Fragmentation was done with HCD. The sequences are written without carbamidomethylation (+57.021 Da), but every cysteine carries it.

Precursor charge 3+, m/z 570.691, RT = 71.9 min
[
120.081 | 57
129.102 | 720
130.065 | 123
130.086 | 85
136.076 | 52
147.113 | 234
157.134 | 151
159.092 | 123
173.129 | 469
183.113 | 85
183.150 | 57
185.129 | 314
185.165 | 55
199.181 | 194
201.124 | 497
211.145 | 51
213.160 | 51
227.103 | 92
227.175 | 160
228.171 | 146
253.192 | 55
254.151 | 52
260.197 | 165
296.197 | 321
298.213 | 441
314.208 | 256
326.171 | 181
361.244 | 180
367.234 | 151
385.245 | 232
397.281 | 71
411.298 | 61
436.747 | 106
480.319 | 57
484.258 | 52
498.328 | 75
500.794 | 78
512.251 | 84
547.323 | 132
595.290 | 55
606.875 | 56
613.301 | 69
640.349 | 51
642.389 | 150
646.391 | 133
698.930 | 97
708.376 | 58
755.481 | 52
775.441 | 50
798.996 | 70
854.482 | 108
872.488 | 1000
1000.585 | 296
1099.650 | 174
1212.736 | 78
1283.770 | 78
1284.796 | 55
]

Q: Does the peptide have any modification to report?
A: Modifications to report: none.

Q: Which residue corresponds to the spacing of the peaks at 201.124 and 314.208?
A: That is a gap of 113.084, so it matches leucine or isoleucine (L/I) (residue mass 113.084).

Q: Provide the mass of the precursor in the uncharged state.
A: It is 1709.051 Da, since (m/z − 1.00728) × 3 gives that value.

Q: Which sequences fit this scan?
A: {"LSLLALVKPEVWTLK": "near certain"}

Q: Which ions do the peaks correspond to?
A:
y1: 147.113
y2: 260.197
y3: 361.244
y4: 547.323
y5: 646.391
y6: 775.441
y7: 872.488
y7++: 436.747
y8: 1000.585
y8++: 500.794
y9: 1099.650
y10: 1212.736
y10++: 606.875
y11: 1283.770
y11++: 642.389
y12++: 698.930
y13++: 755.481
y14++: 798.996
b2: 201.124
b3: 314.208
b5: 498.328
y1-H2O: 129.102
y1-NH3: 130.086
y7-H2O: 854.482
b2-H2O: 183.113
b3-H2O: 296.197
b5-H2O: 480.319
a2: 173.129
internal LA-CO: 157.134
internal LA: 185.129
internal LV-CO: 185.165
internal LL-CO: 199.181
internal LV: 213.160
internal PE: 227.103
internal LL: 227.175
internal VK: 228.171
internal LLA: 298.213
internal PEV: 326.171
internal SLLA: 385.245
internal LALV: 397.281
internal LLAL: 411.298
internal PEVW: 512.251
internal PEVWT: 613.301
immonium W: 159.092

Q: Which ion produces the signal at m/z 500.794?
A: The signal at m/z 500.794 corresponds to y8++, namely the last 8 residues (KPEVWTLK), charge 2+.

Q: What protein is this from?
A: Proteasome activator complex subunit 2 (PSME2, Q9UL46), residues 101 to 115.